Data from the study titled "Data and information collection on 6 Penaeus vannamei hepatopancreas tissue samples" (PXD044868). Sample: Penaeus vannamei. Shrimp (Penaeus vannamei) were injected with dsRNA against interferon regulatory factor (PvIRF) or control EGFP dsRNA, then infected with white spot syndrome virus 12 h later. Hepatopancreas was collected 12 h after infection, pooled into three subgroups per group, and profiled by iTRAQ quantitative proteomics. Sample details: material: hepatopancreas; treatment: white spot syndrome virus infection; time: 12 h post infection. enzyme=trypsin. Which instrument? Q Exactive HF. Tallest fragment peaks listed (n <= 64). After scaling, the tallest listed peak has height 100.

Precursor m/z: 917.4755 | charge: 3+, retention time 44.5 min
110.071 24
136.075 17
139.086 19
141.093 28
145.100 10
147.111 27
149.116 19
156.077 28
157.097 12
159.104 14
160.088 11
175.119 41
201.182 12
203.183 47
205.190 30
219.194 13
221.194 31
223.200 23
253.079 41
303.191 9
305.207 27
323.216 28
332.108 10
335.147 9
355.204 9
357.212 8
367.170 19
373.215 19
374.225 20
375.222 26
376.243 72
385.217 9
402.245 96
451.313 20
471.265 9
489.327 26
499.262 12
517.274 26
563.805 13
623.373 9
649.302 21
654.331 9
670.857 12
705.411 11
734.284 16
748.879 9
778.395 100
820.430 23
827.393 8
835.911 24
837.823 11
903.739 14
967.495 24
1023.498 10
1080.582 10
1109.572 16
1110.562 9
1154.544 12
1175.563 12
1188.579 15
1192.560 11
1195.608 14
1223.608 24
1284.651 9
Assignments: 175.12 [y(1)], 332.11 [int TDD], 376.24 [b(1)], 385.22 [y(3)-NH3], 402.25 [y(3)], 489.33 [b(2)], 499.26 [y(4)-H2O], 517.27 [y(4)], 563.81 [y(9)^2+], 705.41 [b(4)], 778.40 [y(13)^2+], 820.43 [b(5)], 827.39 [y(14)-NH3^2+], 835.91 [y(14)^2+], 967.50 [b(6)], 1023.50 [y(17)^2+], 1080.58 [b(7)], 1109.57 [y(9)-NH3], 1195.61 [b(8)], 1223.61 [y(10)-NH3]
Possible identities: {"[iTRAQ8plex]-AITDDFIN[Deamidated]SEVNPENIRN[Deamidated]NLR": "high"}
Chemical formula: C110[13C]7H188N33[15N]O42; Precursor mass error: +8.0 ppm; Cleavages seen: 11 of 20; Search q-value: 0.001; Organism: Penaeus vannamei; Neutral mass: 2749.405 Da; Residues the ladder does not order: T3-D4, S9-N12, P13-R17, N19-L20